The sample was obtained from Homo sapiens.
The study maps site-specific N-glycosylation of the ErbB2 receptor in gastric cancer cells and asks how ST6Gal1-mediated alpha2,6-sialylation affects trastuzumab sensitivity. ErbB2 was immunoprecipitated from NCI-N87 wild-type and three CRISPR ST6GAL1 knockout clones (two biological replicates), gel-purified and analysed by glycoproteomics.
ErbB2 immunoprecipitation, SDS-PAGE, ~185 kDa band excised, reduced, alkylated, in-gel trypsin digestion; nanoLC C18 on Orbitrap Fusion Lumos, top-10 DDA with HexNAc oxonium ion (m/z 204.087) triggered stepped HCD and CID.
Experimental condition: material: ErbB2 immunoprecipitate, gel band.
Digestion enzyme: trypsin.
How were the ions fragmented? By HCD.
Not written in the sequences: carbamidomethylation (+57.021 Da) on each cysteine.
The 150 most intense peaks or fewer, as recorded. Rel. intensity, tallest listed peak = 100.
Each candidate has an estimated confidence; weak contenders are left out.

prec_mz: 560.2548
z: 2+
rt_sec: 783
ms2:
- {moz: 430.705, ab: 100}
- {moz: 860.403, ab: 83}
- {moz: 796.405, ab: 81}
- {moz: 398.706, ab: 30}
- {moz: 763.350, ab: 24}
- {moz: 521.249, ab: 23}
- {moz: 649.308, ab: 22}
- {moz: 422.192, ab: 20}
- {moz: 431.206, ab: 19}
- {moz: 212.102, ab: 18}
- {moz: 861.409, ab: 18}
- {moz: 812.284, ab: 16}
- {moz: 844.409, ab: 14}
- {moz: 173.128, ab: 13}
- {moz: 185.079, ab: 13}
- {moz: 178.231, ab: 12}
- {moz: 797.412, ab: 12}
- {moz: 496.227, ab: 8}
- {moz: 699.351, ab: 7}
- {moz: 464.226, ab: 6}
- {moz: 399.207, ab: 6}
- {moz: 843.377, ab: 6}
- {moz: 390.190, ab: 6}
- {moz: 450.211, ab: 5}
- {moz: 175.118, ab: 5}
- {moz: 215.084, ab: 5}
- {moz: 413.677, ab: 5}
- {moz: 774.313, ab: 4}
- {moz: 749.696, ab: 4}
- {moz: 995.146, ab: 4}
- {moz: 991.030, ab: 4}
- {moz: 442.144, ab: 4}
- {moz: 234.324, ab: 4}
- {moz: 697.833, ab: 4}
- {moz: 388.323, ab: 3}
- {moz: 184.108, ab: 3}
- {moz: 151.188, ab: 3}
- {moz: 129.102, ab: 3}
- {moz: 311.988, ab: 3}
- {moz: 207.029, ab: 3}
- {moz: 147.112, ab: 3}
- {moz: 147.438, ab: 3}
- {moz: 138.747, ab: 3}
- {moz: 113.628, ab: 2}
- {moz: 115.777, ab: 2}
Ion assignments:
y1	175.118
y3	450.211
y4	521.249
y5	649.308
y6	763.350
y7	860.403
y7^2	430.705
y8^2	496.227
y6-CH4SO	699.351
y7-CH4SO	796.405
y7-NH3	843.377
y7-CH4SO^2	398.706
y7-NH3^2	422.192
y8-CH4SO^2	464.226
int(PN-CO)	184.108
int(PN)	212.102
y7-CH4SO^2 M+1	399.207
y7^2 M+1	431.206
y7-CH4SO M+1	797.412
y7 M+1	861.409
Sequence: GAMPNQAQM[Oxidation]R, probability 99%
Molecular formula: C43H74N16O15S2 | Calculated mass: 1118.4961 Da | Mass error: -0.9 ppm | Intensity explained: 78% | Bond coverage: 7 of 9 | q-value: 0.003 | From protein: Receptor tyrosine-protein kinase erbB-2 (ERBB2, P04626) | Position in protein: 704-713 | Measured neutral mass: 1118.495 Da | Specificity: one end was not made by the enzyme | Order not fixed by the main ion series: G1-A2, Q8-M9